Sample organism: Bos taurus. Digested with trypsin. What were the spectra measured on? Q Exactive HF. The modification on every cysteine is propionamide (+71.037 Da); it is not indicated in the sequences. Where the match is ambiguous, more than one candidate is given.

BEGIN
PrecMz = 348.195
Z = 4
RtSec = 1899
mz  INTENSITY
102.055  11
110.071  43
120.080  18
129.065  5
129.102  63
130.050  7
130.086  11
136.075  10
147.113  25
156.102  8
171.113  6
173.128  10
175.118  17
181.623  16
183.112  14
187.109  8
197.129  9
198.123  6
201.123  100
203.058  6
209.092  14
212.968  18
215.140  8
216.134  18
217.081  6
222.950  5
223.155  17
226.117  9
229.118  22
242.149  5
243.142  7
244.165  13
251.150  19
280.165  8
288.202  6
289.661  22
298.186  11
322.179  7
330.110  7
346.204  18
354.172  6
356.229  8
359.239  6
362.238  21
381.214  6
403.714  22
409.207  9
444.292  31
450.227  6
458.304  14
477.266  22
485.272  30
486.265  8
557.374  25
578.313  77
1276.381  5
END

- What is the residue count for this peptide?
  12 amino acid residues.

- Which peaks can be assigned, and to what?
  y1 +K = 147.11 | y3 +SK = 362.24 | y3++ = 181.62 | y4 +D = 477.27 | y5 +T = 578.31 | y5++ = 289.66 | y6++ +I = 346.20 | y7++ +D = 403.71 | b2 +NK = 243.14 | b3 +L = 356.23 | b4 +E = 485.27 | y1-H2O = 129.10 | y1-NH3 = 130.09 | b2-NH3 = 226.12 | imm(E) = 102.06

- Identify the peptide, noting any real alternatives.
  NKLEVDITDSKK
Estimated probability: 0.99

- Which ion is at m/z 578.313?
  The ion y5 gives the peak at m/z 578.313; it corresponds to the last 5 residues (TDSKK), charge 1+.

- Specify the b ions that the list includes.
  b2, b3 and b4.